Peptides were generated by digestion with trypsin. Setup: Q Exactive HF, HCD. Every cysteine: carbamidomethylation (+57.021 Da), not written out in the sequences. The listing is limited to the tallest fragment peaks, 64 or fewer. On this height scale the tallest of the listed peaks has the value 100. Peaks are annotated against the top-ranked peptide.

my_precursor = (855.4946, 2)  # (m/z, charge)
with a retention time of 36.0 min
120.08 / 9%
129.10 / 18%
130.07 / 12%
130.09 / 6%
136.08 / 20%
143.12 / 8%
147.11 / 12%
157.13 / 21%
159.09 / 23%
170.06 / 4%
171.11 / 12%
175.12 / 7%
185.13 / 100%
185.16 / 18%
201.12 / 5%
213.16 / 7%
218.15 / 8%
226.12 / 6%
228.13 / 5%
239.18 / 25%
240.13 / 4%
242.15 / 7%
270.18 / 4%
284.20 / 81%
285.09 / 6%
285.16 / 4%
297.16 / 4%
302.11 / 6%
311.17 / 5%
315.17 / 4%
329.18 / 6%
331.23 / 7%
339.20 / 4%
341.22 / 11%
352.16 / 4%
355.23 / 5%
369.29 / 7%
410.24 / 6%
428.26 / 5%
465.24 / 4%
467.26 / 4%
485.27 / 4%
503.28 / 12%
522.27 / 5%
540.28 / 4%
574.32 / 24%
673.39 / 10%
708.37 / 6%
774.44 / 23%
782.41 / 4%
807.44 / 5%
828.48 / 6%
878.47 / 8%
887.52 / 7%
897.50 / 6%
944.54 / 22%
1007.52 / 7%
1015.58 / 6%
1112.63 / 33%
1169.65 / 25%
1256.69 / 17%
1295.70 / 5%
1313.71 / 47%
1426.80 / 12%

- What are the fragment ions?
  147.11 y1 | 218.15 y2 | 331.23 y3 | 503.28 y5 | 574.32 y6 | 673.39 y7 | 774.44 y8 | 887.52 y9 | 944.54 y10 | 1015.58 y11 | 1112.63 y12 | 1169.65 y13 | 1256.69 y14 | 1313.71 y15 | 1426.80 y16 | 185.13 b2 | 284.20 b3 | 129.10 y1-H2O | 130.09 y1-NH3 | 201.12 y2-NH3 | 485.27 y5-H2O | 1295.70 y15-H2O | 157.13 a2 | 143.12 AV-CO internal | 171.11 AV internal | 213.16 VI internal | 226.12 GPA internal | 228.13 VAG internal | 242.15 AGL internal | 270.18 VIG internal | 315.17 IGSG internal | 329.18 TVAG internal | 339.20 PAGL internal | 341.22 AVIG internal

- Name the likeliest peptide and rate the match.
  {"IAVIGSGPAGLTVAGDLAK": "99%"}

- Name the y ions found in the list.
  y1, y2, y3, y5, y6, y7, y8, y9, y10, y11, y12, y13, y14, y15 and y16.

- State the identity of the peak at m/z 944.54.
  The ion at m/z 944.54 is y10, corresponding to the last 10 residues (GLTVAGDLAK), charge 1+.